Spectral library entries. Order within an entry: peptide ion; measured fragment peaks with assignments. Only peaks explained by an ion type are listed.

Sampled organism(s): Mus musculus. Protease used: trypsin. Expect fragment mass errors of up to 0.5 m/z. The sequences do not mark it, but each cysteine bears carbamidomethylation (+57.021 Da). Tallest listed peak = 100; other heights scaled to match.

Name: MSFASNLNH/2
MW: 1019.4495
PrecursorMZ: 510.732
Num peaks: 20
191.0 5 a2
219.0 13 b2
270.2 5 y2
348.1 21 b3-H2O
366.1 8 b3
383.2 5 y3
401.8 32 y7(2+)
409.2 8 a4
437.2 20 b4
445.3 8 y8(2+)
497.2 14 y4
501.5 100 parent-H2O(2+)
584.3 58 y5
585.3 9 y5 13C
655.4 40 y6
656.3 10 y6 13C
802.4 57 y7
803.3 15 y7 13C
889.4 23 y8
890.4 7 y8 13C
Confidence: 0.99

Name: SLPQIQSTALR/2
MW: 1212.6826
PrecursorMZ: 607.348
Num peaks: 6
460.3 1 y4
507.4 100 y9(2+)
547.3 2 y5
667.4 1 b6
675.4 3 y6
1013.6 5 y9
Confidence: 0.99

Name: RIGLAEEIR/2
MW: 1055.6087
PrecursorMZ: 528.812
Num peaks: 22
175.1 10 y1
271.2 5 y2-NH3
288.1 70 y2
417.3 12 y3
440.3 4 b4
493.2 5 b5-H2O
494.2 5 b5-NH3
511.3 36 b5
512.3 8 b5 13C
519.4 80 parent-H2O(2+)
623.4 3 b6-NH3
640.3 19 b6
641.4 5 b6 13C
741.5 13 a7
752.4 6 b7-NH3
753.5 4 b7-NH3 13C
769.4 100 b7
770.4 38 b7 13C
787.4 8 y7
882.5 15 b8
900.5 10 y8
901.6 5 y8 13C
Confidence: 0.99